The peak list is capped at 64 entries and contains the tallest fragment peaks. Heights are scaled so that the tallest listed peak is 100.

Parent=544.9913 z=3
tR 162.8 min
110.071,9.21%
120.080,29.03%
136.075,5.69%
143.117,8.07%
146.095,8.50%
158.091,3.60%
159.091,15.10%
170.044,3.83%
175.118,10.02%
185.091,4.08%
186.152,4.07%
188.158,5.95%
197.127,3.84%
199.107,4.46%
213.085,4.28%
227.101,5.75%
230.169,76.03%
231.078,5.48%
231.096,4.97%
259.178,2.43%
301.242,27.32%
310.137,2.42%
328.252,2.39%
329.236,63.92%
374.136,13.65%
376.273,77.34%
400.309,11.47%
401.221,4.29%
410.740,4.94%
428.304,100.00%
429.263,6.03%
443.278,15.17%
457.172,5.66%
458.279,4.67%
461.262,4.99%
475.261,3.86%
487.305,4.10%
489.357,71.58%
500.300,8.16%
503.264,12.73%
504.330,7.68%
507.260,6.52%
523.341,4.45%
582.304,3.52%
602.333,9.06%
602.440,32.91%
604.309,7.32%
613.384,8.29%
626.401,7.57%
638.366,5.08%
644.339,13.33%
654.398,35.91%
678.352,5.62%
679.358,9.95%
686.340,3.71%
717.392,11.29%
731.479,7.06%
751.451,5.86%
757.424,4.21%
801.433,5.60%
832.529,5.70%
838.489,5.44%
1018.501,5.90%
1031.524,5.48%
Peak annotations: 376.273 [y1 +K[TMT6plex]] | 489.357 [y2 +L] | 602.440 [y3 +I] | 731.479 [y4 +E] | 832.529 [y5 +T] | 329.236 [b1 +[TMT6plex]-V] | 428.304 [b2 +V] | 654.398 [b4 +PE] | 801.433 [b5 +M[Oxidation]] | 1031.524 [b7 +TE] | 301.242 [a1] | 400.309 [a2] | 626.401 [a4] | 197.127 [VP internal] | 199.107 [PE-28 internal] | 213.085 [TE-18 internal] | 227.101 [PE internal] | 231.096 [TE internal] | 374.136 [PEM[Oxidation] internal] | 230.169 [cleaved tag]
Best match: [TMT6plex]-VVPEM[Oxidation]TEILK[TMT6plex]
Reliability: 0.99
Chemical formula: C68[13C]8H131N13[15N]2O21S; Intensity explained: 64%; Backbone bonds with an ion: 8 of 9; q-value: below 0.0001; Measured neutral mass: 1631.952 Da
Further peaks fit a co-eluting peptide: [TMT6plex]-SADTLWDIQK[TMT6plex] (3+, m/z 545.64): 503.264 [b3] | 504.330 [y2] | 604.309 [b4] | 717.392 [b5] | 1018.501 [b7]

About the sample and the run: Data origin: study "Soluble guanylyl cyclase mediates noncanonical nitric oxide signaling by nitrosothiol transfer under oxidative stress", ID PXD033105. Species listed for the study: Mus musculus and Rattus norvegicus. Proteins were digested with trypsin. Mass spectrometer used: Q Exactive HF.